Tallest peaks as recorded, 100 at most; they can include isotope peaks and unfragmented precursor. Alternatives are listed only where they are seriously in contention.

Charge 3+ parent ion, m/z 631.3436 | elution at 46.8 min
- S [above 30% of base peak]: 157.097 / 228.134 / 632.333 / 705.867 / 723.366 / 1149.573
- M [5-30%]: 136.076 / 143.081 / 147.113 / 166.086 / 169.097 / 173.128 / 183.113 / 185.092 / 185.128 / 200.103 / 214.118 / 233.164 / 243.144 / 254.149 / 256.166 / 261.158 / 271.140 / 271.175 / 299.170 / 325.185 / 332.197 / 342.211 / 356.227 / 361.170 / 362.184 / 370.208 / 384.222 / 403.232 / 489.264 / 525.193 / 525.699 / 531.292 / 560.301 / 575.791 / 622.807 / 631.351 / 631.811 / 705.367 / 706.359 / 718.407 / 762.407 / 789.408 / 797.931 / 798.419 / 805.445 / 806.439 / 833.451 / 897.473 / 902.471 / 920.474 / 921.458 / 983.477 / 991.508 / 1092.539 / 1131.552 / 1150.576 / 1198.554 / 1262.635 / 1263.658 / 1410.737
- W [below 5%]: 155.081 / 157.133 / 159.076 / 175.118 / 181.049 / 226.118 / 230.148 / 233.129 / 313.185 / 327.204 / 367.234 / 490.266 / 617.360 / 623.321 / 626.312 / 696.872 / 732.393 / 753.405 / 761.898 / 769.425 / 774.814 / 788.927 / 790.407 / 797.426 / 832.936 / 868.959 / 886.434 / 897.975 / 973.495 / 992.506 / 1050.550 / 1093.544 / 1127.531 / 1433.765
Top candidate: VGAAALFLGTADSTKKPSSA, high
Molecular formula: C83H138N22O28
Mass error: +2.0 ppm
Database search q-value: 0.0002
Observed mass: 1891.009 Da
Order not shown by the fragments: V1-G2, P17-A20
Fragment ions:
- y12, 1149.57
- b2, 157.10
- b3, 228.13
- internal GAAA, 271.14
- y4, 361.17
- y12 isotope, 1150.58
- y11, 1092.54
- y10, 991.51
- y5, 489.26
- y14++, 705.37
- internal GAA, 200.10
- a4, 271.18
- b4, 299.17
- y9, 920.47
- internal ALF, 332.20
- y8, 805.45
- internal AAL, 256.17
- y9-H2O, 902.47
- y13, 1262.64
- y12-H2O, 1131.55
- internal AAA, 214.12
- b17-NH3++, 806.44
- b5, 370.21
- a5, 342.21
- y8++, 403.23
- y7, 718.41
- y16++, 797.43
- y15++, 761.90
- y6, 617.36
- y10-H2O, 973.50
- y2-H2O, 159.08
- y10 isotope, 992.51
- y13-NH3++, 623.32
- y16-NH3++, 788.93
- y17++, 832.94
- y11 isotope, 1093.54
- internal AAAL, 327.20
- y15-NH3++, 753.41
- y5 isotope, 490.27
- internal KPS, 313.19

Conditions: The sample was obtained from Sordaria macrospora. Experimental condition: strain: R19027 (wild type); genotype: wild type; genome: PRJNA391581; material: mycelium; time: 7 days; medium: BMM liquid medium; method: trypsin digestion, pH 8. Protease for the digest: trypsin.